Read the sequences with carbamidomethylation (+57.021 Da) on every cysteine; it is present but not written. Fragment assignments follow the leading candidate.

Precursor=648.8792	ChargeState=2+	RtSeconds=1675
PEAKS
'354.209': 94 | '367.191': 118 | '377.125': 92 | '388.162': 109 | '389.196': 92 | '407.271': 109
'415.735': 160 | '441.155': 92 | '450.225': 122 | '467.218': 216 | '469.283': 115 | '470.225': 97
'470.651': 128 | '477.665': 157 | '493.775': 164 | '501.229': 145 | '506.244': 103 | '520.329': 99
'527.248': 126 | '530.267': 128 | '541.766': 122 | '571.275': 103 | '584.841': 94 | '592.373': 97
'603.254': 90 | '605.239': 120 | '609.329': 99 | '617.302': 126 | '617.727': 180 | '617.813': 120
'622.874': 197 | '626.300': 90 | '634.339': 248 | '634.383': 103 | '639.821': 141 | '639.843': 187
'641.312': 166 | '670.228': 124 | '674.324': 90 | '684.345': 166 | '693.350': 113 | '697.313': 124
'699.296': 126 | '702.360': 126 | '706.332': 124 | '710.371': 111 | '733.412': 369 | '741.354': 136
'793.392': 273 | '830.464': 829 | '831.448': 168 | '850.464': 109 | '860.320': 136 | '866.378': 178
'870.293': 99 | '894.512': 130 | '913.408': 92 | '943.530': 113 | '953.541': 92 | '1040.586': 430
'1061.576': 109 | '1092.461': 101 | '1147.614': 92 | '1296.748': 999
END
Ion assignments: 634.34 [y6], 733.41 [y7], 830.46 [y8], 415.74 [y8 2+], 943.53 [y9], 1040.59 [y10], 584.84 [y11 2+], 354.21 [b4], 617.30 [y6-NH3], 1061.58 [b11-H2O], 1296.75 [precursor]
Peptide: AGKPLPVTSDLAK
Confidence in the match: near certain, 99%
Other possibilities: n/a
Molecular formula: C58H101N15O18 | Theoretical neutral mass: 1295.7449 Da | Error: -0.8 ppm | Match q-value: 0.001 | Residues the ladder does not order: A1-G2, T8-K13

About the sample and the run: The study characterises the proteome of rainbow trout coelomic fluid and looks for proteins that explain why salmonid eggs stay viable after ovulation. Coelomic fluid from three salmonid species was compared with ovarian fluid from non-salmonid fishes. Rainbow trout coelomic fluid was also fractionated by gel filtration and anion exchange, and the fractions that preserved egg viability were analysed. The protein sample was treated with trypsin for digestion. Acquired on timsTOF Pro.